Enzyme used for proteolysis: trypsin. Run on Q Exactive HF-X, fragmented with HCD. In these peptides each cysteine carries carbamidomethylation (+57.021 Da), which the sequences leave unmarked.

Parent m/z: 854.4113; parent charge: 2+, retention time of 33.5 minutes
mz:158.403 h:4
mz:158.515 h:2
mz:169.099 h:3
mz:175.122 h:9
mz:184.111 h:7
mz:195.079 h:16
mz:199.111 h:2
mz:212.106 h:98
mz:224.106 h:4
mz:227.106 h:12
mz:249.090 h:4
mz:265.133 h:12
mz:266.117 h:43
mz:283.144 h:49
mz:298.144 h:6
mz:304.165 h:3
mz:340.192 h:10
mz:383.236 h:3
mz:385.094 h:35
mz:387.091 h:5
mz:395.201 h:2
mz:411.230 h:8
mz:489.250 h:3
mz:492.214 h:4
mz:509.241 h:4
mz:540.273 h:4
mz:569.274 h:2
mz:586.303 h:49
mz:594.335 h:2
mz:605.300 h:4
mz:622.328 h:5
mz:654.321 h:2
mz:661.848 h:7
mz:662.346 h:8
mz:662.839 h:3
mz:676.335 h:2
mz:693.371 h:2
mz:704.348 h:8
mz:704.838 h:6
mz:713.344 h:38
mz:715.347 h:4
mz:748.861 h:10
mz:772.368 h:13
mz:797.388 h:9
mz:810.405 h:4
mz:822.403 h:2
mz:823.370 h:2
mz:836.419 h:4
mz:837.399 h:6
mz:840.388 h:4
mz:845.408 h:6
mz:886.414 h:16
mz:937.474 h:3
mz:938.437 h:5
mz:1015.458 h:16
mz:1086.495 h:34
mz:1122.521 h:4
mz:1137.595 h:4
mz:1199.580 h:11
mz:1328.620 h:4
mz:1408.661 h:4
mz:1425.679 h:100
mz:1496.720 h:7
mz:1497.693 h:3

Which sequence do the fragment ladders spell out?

Precursor m/z = 854.4113, charge = 2+, neutral mass = 1706.808 Da.

y ions in order from the C-terminus, measured from water plus a proton (19.018):
y1 175.122: +156.104 = R
y2 304.165: +129.043 = E
y4 489.250: +185.085 = maybe A + N, or G + Q; order not shown
y5 586.303: +97.053 = P
y6 715.347: +129.044 = E
y7 772.368: +57.021 = G
y8 886.414: +114.046 = N
y9 1015.458: +129.044 = E
y10 1086.495: +71.037 = A
y11 1199.580: +113.085 = L/I
y12 1328.620: +129.040 = E
y13 1425.679: +97.059 = P
y14 1496.720: +71.041 = A
From the end of the y ladder to the whole peptide (MH+): 211.10 = maybe N + P; order not shown

From the N-terminus, the b series, with one proton (1.007) as its origin:
b2 212.106: +211.099 = maybe N + P; order not shown
b3 283.144: +71.038 = A
b5 509.241: +226.097 = maybe E + P; order not shown
b6 622.328: +113.087 = L/I
b7 693.371: +71.043 = A
b8 822.403: +129.032 = E
b? 1122.521: +300.118 = maybe H + Y, or N + W; order not shown

Putting the steps together: [211.099 Da]APELAENGEP[185.085 Da]ER. This is not a full sequence. Mass does not tell L from I, so L stands for either.

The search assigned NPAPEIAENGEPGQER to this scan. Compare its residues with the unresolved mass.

NP weighs 211.096, for the gap of 211.099.
GQ weighs 185.080, for the gap of 185.085.
Total: 1706.786 Da calculated, 1706.808 Da from the precursor.

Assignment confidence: very high, 99%
Explained peaks: {"169.099": "int PA", "175.122": "y1", "184.111": "a2", "195.079": "b2-NH3", "199.111": "int PE-CO", "212.106": "b2", "227.106": "int PE", "265.133": "b3-H2O", "266.117": "b3-NH3", "283.144": "b3", "298.144": "int APE", "304.165": "y2", "340.192": "int PEI", "395.201": "int PAPE", "411.230": "int APEI", "489.250": "y4", "492.214": "b5-NH3", "509.241": "b5", "540.273": "int PEIAE", "569.274": "y5-NH3", "586.303": "y5", "594.335": "a6", "605.300": "b6-NH3", "622.328": "b6", "654.321": "int PEIAEN", "676.335": "b7-NH3", "693.371": "b7", "713.344": "y13 2+", "715.347": "y6", "748.861": "y14 2+", "772.368": "y7", "797.388": "y15 2+", "822.403": "b8", "845.408": "precursor-H2O 2+", "886.414": "y8", "1015.458": "y9", "1086.495": "y10", "1122.521": "b11", "1199.580": "y11", "1328.620": "y12", "1408.661": "y13-NH3", "1425.679": "y13", "1496.720": "y14"}